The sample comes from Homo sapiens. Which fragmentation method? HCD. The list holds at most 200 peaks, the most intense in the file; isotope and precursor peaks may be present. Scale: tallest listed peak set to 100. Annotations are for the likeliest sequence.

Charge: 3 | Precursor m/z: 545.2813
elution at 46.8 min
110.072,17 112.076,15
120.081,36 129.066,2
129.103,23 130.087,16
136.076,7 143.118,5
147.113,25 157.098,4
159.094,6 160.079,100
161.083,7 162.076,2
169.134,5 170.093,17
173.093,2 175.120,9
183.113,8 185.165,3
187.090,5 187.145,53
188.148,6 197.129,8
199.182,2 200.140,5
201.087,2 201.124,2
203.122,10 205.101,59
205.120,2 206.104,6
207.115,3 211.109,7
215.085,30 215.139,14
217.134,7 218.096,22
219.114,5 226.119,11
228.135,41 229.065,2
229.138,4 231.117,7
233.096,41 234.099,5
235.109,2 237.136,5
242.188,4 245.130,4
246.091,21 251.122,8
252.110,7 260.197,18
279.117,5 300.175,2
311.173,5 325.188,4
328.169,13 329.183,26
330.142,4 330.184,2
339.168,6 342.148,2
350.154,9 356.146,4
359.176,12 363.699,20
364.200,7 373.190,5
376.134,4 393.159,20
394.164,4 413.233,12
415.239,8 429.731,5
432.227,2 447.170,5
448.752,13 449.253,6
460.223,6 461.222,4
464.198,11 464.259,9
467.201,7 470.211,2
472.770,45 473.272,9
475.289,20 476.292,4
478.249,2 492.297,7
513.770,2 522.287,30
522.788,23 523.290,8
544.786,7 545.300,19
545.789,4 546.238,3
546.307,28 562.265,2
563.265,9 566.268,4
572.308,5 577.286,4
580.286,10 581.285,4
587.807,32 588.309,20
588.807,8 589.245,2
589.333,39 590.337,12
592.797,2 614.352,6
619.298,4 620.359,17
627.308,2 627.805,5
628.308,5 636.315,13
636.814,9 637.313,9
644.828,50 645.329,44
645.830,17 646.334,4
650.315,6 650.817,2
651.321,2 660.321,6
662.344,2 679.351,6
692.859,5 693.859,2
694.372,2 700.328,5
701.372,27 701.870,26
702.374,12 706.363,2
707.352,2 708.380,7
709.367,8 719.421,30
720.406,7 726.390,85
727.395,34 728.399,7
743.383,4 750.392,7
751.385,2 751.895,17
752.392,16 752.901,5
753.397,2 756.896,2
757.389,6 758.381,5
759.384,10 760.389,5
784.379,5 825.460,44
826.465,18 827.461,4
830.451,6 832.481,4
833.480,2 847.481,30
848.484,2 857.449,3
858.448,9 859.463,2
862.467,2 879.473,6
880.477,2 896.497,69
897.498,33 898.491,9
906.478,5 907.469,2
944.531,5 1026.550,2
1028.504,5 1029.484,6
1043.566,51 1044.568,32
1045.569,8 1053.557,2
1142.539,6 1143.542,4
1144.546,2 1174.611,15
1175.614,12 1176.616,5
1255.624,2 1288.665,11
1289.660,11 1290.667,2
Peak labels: y1 +K = 147.113, y2 +L = 260.197, y4 +SQ = 475.289, y5 +N = 589.333, y6 +H = 726.390, y6++ = 363.699, y7 +V = 825.460, y7++ = 413.233, y8 +A = 896.497, y8++ = 448.752, y9 +F = 1043.566, y9++ = 522.287, y10 +M = 1174.611, y10++ = 587.807, y11++ +N = 644.828, y12++ +I = 701.372, y13++ +T = 751.895, b2 +MT = 233.096, b4 +IN = 460.223, y1-H2O = 129.103, y1-NH3 = 130.087, y2-H2O = 242.188, y5-NH3 = 572.308, y6-H2O = 708.380, y6-NH3 = 709.367, y8-NH3 = 879.473, y9-NH3++ = 513.770, y11-NH3++ = 636.315, y12-NH3++ = 692.859, y13-NH3++ = 743.383, b2-H2O = 215.085, b3-H2O = 328.169, a2 = 205.101, a4 = 432.227, int(TI-CO) = 187.145, int(TI-H2O) = 197.129, int(IN-CO) = 200.140, int(TI) = 215.139, int(NM-CO) = 218.096, int(FA) = 219.114, int(IN) = 228.135, int(VH) = 237.136, int(NM) = 246.091, int(MF-CO) = 251.122, int(HN) = 252.110, int(MF) = 279.117, int(TIN-H2O) = 311.173, int(TIN) = 329.183, int(NSQ) = 330.142, int(MFA) = 350.154, int(INM) = 359.176, int(NMF) = 393.159, int(NMFA) = 464.198, int(HNSQ) = 467.201, immonium H = 110.072, immonium F = 120.081, int(TI-CO) isotope = 188.148, a2 isotope = 206.104, int(IN) isotope = 229.138, b2 isotope = 234.099, int(TIN) isotope = 330.184, y6++ isotope = 364.200, int(NMF) isotope = 394.164, y8++ isotope = 449.253, b4 isotope = 461.222, y4 isotope = 476.292, y9++ isotope = 522.788, y9++ 2nd isotope = 523.290, y10++ isotope = 588.309, y10++ 2nd isotope = 588.807, y5 isotope = 590.337, y11-NH3++ isotope = 636.814, y11-NH3++ 2nd isotope = 637.313, y11++ isotope = 645.329, y11++ 2nd isotope = 645.830, y11++ 3rd isotope = 646.334, y12++ isotope = 701.870, y12++ 2nd isotope = 702.374, y6 isotope = 727.395, y6 2nd isotope = 728.399, y13++ isotope = 752.392, y7 isotope = 826.465, y8-NH3 isotope = 880.477, y8 isotope = 897.498, y9 isotope = 1044.568, y9 2nd isotope = 1045.569, y10 isotope = 1175.614, y10 2nd isotope = 1176.616
Possible identities:
#1 MTINMFAVHNSQLK	0.99
Mods: none; Formula: C71H116N20O20S2; Intensity explained: 67%; Observed mass: 1632.822 Da; Order not fixed by the main ion series: S11-Q12